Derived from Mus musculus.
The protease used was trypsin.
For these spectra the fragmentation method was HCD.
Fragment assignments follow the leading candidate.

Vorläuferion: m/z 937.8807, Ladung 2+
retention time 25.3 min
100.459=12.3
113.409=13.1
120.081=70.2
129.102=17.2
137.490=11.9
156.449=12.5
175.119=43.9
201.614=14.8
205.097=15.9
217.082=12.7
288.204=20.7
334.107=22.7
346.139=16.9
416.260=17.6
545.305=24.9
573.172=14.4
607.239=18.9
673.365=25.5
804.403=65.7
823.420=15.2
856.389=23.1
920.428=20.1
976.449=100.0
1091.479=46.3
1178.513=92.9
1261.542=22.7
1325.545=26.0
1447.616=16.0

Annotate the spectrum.
175.119	y1
288.204	y2
416.260	y3
545.305	y4
673.365	y5
804.403	y6
976.449	y8
1091.479	y9
1178.513	y10
1325.545	y11
217.082	b2
1261.542	y11-CH4SO
1447.616	y13-CH4SO
346.139	b3-H2O
205.097	int(FG)
334.107	int(GEM[Oxidation])
120.081	imm. F

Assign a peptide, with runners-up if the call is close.
1) DTFGEM[Oxidation]SDGDMQEQLR (high)